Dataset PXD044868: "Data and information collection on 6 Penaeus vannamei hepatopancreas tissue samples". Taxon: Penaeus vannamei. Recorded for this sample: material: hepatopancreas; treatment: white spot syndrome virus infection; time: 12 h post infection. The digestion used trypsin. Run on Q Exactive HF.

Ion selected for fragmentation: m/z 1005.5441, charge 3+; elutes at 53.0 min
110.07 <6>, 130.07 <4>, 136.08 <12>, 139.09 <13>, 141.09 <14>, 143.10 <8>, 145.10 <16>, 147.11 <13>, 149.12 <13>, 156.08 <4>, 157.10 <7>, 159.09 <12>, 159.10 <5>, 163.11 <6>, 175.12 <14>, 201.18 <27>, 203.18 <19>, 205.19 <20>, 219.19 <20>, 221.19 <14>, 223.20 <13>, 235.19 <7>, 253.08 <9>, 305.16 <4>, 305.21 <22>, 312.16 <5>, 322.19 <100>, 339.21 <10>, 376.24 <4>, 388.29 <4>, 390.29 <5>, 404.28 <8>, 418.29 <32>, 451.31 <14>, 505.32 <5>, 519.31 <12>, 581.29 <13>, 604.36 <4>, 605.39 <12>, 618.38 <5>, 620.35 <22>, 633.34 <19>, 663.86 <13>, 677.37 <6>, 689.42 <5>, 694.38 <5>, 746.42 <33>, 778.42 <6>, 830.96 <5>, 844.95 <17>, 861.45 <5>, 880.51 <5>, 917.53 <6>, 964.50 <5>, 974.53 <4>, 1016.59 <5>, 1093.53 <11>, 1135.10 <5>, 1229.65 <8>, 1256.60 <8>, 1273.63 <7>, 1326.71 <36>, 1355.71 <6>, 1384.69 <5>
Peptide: [+304.2054]-LSN[+0.9840]GTWEYK[+304.2054]PPSALDIPVDFR
Probability correct: 99%
Other candidates: none in contention
Modifications: an iTRAQ 8-plex tag on the N-terminus, deamidation on N3 and an iTRAQ 8-plex tag on K9; Chemical formula: C125[13C]14H212N32[15N]2O40; Intensity explained: 51%; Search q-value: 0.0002; Species: Penaeus vannamei; Residues whose order the peaks leave open: P11-A13, P17-D19
Fragment assignments:
110.07 <6> ?, 130.07 <4> ?, 136.08 <12> imm Y, 139.09 <13> ?, 141.09 <14> ?, 143.10 <8> ?, 145.10 <16> ?, 147.11 <13> ?, 149.12 <13> ?, 156.08 <4> ?, 157.10 <7> ?, 159.09 <12> imm W, 159.10 <5> ?, 163.11 <6> ?, 175.12 <14> y1, 201.18 <27> ?, 203.18 <19> ?, 205.19 <20> ?, 219.19 <20> ?, 221.19 <14> ?, 223.20 <13> ?, 235.19 <7> ?, 253.08 <9> ?, 305.16 <4> y2-NH3, 305.21 <22> ?, 312.16 <5> int. PVD, 322.19 <100> y2, 339.21 <10> ?, 376.24 <4> ?, 388.29 <4> ?, 390.29 <5> a1, 404.28 <8> ?, 418.29 <32> b1, 451.31 <14> ?, 505.32 <5> b2, 519.31 <12> ?, 581.29 <13> int. PPSALD, 604.36 <4> ?, 605.39 <12> ?, 618.38 <5> ?, 620.35 <22> b3, 633.34 <19> y5, 663.86 <13> y12++, 677.37 <6> b4, 689.42 <5> ?, 694.38 <5> ?, 746.42 <33> y6, 778.42 <6> b5, 830.96 <5> ?, 844.95 <17> b9++, 861.45 <5> y7, 880.51 <5> ?, 917.53 <6> ?, 964.50 <5> b6, 974.53 <4> y8, 1016.59 <5> ?, 1093.53 <11> b7, 1135.10 <5> b15++, 1229.65 <8> y11, 1256.60 <8> b8, 1273.63 <7> ?, 1326.71 <36> y12, 1355.71 <6> ?, 1384.69 <5> ?